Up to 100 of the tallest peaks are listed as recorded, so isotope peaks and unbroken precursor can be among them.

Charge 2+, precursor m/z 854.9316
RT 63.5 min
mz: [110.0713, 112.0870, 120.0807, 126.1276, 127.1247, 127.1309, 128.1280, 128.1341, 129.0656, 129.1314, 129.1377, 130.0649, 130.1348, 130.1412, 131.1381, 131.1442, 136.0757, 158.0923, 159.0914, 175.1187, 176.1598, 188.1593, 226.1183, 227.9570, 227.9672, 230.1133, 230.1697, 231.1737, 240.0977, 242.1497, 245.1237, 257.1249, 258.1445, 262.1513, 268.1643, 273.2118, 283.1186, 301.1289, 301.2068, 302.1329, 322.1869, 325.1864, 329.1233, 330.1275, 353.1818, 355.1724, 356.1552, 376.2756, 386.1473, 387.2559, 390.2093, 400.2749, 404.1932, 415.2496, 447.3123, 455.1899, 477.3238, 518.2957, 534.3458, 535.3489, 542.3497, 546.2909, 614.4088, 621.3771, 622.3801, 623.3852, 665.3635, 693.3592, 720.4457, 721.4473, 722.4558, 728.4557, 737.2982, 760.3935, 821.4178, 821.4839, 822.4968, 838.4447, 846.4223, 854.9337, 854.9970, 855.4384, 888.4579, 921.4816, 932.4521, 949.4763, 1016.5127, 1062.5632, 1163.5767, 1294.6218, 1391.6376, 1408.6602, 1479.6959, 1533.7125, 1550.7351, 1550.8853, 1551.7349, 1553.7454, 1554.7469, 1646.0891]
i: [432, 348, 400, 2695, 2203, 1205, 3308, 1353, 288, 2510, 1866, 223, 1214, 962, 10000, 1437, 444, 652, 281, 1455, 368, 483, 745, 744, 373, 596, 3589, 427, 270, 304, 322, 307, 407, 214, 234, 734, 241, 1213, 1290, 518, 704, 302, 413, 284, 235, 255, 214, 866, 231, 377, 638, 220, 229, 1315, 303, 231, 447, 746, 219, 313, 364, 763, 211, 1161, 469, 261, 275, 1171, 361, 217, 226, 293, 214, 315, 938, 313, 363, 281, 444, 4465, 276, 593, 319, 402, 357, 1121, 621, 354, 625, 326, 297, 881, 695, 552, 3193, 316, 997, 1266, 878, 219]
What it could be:
1. [TMT6plex]-ANMFQQLQEQSR (confidence 99%)
PTMs: a TMT 6/10/11-plex tag on the N-terminus
Precursor error: -4.6 ppm
Precursor neutral mass: 1707.849 Da
Order taken from the database: Q8-E9
What each peak is:
| m/z | ion |
|---|---|
| 112.0870 | immonium R-NH3 |
| 120.0807 | immonium F |
| 126.1276 | reporter |
| 127.1247 | reporter |
| 127.1309 | reporter |
| 128.1280 | reporter |
| 128.1341 | reporter |
| 129.1314 | reporter |
| 129.1377 | reporter |
| 130.1348 | reporter |
| 130.1412 | reporter |
| 131.1381 | reporter |
| 131.1442 | reporter |
| 158.0923 | y1-NH3 |
| 175.1187 | y1 |
| 230.1697 | whole tag |
| 231.1737 | whole tag 13C |
| 245.1237 | y2-NH3 |
| 262.1513 | y2 |
| 273.2118 | a1 |
| 301.2068 | b1 |
| 387.2559 | a2 |
| 390.2093 | y3 |
| 404.1932 | int FQQ |
| 415.2496 | b2 |
| 518.2957 | a3 |
| 546.2909 | b3 |
| 665.3635 | a4 |
| 693.3592 | b4 |
| 760.3935 | y6 |
| 821.4178 | b5 |
| 846.4223 | parent-NH3(2+) |
| 854.9337 | parent(2+) |
| 855.4384 | parent(2+) 13C |
| 888.4579 | y7 |
| 921.4816 | a6 |
| 932.4521 | b6-NH3 |
| 949.4763 | b6 |
| 1016.5127 | y8 |
| 1062.5632 | b7 |
| 1163.5767 | y9 |
| 1294.6218 | y10 |
| 1391.6376 | y11-NH3 |
| 1408.6602 | y11 |

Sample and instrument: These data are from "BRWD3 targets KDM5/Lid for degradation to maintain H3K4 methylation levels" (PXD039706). Material from Drosophila melanogaster was analysed. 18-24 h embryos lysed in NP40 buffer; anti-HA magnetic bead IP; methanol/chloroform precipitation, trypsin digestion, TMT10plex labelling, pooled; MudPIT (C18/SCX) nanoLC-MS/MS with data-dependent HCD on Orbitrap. Conditions of this sample: material: embryos; time: 18-24 h after egg laying; extract: anti-HA immunoprecipitation; mixed conditions: BRWD3-HA IP and Oregon-R control IP, 3 replicates each. Digestion: trypsin. Data were collected with HCD fragmentation on Orbitrap Fusion.